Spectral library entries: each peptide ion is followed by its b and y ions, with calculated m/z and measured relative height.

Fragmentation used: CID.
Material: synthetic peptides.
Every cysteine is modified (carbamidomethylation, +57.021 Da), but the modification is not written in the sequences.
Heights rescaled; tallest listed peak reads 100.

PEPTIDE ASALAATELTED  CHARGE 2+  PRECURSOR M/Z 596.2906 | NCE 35
230.114;11 [b3]  263.087;28 [y2]  343.198;3 [b4]  364.135;50 [y3]  477.219;64 [y4]
586.320;22 [b7]  606.262;11 [y5]  715.362;78 [b8]  828.446;100 [b9]  929.494;92 [b10]
1058.536;11 [b11]

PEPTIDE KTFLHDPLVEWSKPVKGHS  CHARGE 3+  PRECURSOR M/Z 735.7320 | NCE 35
230.150;5 [b2]  243.109;5 [y2]  300.130;9 [y3]  371.698;2 [b6^2]  377.218;9 [b3]
420.224;7 [b7^2]  428.225;14 [y4]  476.766;11 [b8^2]  490.302;11 [b4]  513.280;32 [y9^2]
526.300;16 [b9^2]  527.294;7 [y5]  577.801;9 [y10^2]  590.822;25 [b10^2]  624.346;100 [y6]
627.361;43 [b5]  683.861;64 [b11^2]  727.377;50 [b12^2]  742.388;34 [b6]  752.441;18 [y7]
789.917;43 [y14^2]  791.425;23 [b13^2]  839.473;39 [y8]  858.447;93 [y15^2]  889.485;14 [b15^2]
914.989;41 [y16^2]  952.525;11 [b8]  953.533;41 [b16^2]  982.044;16 [b17^2]  988.523;68 [y17^2]
1025.553;25 [y9]  1039.047;55 [y18^2]  1050.573;7 [b18^2]  1051.594;20 [b9]  1154.595;16 [y10]
1180.636;27 [b10]  1253.664;5 [y11]  1366.748;7 [y12]  1453.747;7 [b12]  1463.801;7 [y13]

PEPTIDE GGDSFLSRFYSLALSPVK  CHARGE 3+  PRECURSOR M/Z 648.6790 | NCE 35
230.077;1 [b3]  246.181;1 [y2]  272.179;1 [y5^2]  317.109;3 [b4]  343.234;20 [y3]
364.239;5 [y7^2]  407.755;6 [y8^2]  410.701;8 [b8^2]  430.266;82 [y4]  464.178;7 [b5]
484.235;23 [b9^2]  489.287;8 [y9^2]  543.350;72 [y5]  562.821;2 [y10^2]  565.767;36 [b10^2]
577.262;7 [b6]  609.283;19 [b11^2]  614.387;76 [y6]  640.872;5 [y11^2]  664.294;2 [b7]
665.825;18 [b12^2]  684.388;27 [y12^2]  701.344;100 [b13^2]  727.471;23 [y7]  740.930;20 [y13^2]
757.886;100 [b14^2]  801.402;42 [b15^2]  814.503;67 [y8]  820.395;6 [b8]  849.928;3 [b16^2]
857.980;9 [y15^2]  899.462;27 [b17^2]  915.493;2 [y16^2]  967.463;9 [b9]  977.567;13 [y9]
1124.635;4 [y10]  1130.526;7 [b10]  1217.559;3 [b11]